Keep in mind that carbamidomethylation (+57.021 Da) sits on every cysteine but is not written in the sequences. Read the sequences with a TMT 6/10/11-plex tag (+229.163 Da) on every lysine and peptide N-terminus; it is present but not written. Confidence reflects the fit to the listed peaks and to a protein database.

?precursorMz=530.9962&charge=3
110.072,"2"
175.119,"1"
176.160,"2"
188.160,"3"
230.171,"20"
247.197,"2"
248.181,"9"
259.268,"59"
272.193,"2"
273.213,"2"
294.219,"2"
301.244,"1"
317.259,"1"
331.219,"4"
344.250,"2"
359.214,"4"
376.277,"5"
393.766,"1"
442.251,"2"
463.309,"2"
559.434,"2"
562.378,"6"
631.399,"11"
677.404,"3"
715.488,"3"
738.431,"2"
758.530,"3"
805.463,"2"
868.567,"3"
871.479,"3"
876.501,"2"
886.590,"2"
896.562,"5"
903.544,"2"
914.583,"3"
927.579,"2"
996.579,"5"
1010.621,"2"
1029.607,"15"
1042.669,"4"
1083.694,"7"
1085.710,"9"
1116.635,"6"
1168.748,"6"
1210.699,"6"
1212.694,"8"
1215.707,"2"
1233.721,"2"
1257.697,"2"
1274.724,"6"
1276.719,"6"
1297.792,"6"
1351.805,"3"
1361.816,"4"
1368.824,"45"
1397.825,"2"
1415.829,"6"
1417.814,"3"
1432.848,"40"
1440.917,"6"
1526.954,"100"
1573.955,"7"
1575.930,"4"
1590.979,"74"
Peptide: KQAQDSVK (prob. 90%)
Modified residues: only the fixed ones | Monoisotopic mass: 1589.9709 Da | Error: -2.6 ppm | Backbone bonds with an ion: 7 of 7 | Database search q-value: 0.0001 | Protein match: Small ribosomal subunit protein uS2 (rpsB, P21464) | Protein's organism: Bacillus subtilis | Order not shown by the fragments: none
Matched peaks: y1 +K 376.277; y3 +SV 562.378; y4 +D 677.404; y5 +Q 805.463; y6 +A 876.501; b1^2 +K 294.219; b2 +Q 715.488; b3^2 +A 393.766; b4 +Q 914.583; b5 +D 1029.607; b6 +S 1116.635; b7 +V 1215.707; a1 559.434; a3 758.530; a4 886.590; precursor 1590.979; intact tag 230.171

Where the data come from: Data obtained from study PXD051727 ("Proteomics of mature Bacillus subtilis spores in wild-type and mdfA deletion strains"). Source organism: Bacillus subtilis PY79. Conditions of this sample: strain: PY79; material: mature spores; extract: high pH reversed-phase peptide fraction; fraction: 5. Proteolytic enzyme: trypsin. Spectrometer: Orbitrap Fusion.